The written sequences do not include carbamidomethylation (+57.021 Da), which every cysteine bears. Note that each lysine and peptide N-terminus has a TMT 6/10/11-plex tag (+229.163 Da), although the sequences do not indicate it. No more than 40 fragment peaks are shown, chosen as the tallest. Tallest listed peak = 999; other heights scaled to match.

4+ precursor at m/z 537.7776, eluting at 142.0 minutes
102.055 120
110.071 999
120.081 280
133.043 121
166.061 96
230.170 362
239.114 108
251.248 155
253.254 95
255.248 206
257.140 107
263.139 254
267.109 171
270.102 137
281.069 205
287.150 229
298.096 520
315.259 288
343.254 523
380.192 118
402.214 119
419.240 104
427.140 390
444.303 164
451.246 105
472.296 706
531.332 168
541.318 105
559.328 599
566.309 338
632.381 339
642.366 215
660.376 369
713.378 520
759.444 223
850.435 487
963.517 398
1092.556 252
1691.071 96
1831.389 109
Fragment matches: 102.055 Imm-E; 110.071 Imm-H; 120.081 Imm-F; 133.043 Imm-C(cam); 230.170 intact tag; 239.114 internal HE-CO; 263.139 y2; 267.109 internal HE; 270.102 internal CH-CO; 298.096 internal CH; 315.259 a1; 343.254 b1; 380.192 internal HEI; 402.214 y3-NH3; 419.240 y3; 427.140 internal CHE; 444.303 a2; 451.246 internal FFR; 472.296 b2; 531.332 a3; 541.318 b3-H2O; 559.328 b3; 566.309 y4; 632.381 a4; 642.366 b4-H2O; 660.376 b4; 713.378 y5; 759.444 b5; 850.435 y6; 963.517 y7; 1092.556 y8
Peptide candidates: {"IESTVCHEIHFFRPF": "firm, 99%"}
Mods: only the fixed ones
Molecular formula: C97[13C]4H147N24[15N]O25S
Calculated mass: 2147.0825 Da
Share of listed intensity explained: 88%
Cleavages seen: 12 of 14
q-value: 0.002
Protein match: Vitellogenin domain-containing protein (MGAL_10B068583, A0A8B6DJL7)
Organism: Mytilus galloprovincialis
Order not shown by the fragments: C6-H7, P14-F15

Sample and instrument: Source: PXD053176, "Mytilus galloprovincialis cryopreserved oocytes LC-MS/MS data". Origin (species): Mytilus galloprovincialis. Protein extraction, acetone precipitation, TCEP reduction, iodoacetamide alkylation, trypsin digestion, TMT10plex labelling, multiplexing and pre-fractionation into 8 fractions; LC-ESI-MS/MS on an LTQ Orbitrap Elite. Sample details: material: oocytes; multiplexed conditions: seawater control, DMSO 1.5 M, ethylene glycol 1.5 M, each cryoprotectant with flash freezing or monitored slow freezing; fraction: 6. Digestion enzyme: trypsin. What were the spectra measured on? LTQ Orbitrap Elite.